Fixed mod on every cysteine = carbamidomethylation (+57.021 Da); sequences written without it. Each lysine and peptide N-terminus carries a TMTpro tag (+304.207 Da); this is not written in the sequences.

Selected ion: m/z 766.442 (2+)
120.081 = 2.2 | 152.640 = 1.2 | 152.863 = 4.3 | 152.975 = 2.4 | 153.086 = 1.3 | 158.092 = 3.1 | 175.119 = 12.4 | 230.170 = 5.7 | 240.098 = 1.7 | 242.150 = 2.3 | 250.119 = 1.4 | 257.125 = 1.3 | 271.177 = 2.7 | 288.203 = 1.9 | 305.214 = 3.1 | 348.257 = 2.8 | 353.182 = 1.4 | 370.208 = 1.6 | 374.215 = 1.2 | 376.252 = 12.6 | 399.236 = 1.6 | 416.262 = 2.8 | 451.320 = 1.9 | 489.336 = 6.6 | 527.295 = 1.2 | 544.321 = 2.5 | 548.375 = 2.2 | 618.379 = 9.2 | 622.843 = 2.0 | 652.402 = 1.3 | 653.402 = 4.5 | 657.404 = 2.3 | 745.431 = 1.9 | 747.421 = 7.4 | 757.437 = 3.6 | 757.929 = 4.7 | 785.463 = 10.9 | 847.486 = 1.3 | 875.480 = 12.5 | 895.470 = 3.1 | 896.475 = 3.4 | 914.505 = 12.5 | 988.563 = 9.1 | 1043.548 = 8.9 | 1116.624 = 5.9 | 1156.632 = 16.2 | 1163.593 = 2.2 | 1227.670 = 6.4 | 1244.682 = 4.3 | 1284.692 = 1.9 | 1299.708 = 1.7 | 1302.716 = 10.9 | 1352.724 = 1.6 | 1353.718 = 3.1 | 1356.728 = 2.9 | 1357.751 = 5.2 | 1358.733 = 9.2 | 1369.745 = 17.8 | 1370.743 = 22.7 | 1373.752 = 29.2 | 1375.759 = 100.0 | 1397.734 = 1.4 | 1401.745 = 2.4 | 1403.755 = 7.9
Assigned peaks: y(9) = 1156.632, b(1) = 376.252, b(5) = 875.480, y(7) = 914.505, y(1) = 175.119, y(6) = 785.463, b(3) = 618.379, b(6) = 988.563, y(8) = 1043.548, b(4) = 747.421, b(2) = 489.336, b(7) = 1116.624, precursor-NH3++ = 757.929, b(8) = 1244.682, precursor-H2O++ = 757.437, cleaved tag = 305.214, y(1)-NH3 = 158.092, y(3) = 416.262, a(1) = 348.257, y(2)-NH3 = 271.177, y(4) = 544.321, y(5) = 657.404, y(2) = 288.203, internal-QLQ = 370.208, y(3)-NH3 = 399.236, a(5) = 847.486, y(4)-NH3 = 527.295
Top hit: ALEEQLQQIR
How sure: 0.99
Alternative assignments: -
Calculated monoisotopic mass: 1530.8690 Da | Bonds covered: 9 of 9 | Measured neutral mass: 1530.869 Da | Specificity: one end was not made by the enzyme

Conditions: The biological material was derived from Mus musculus. The sample: extract: streptavidin-enriched biotinylated proteins; fraction: fraction 5. Proteolytic enzyme: trypsin. Frag. method: HCD.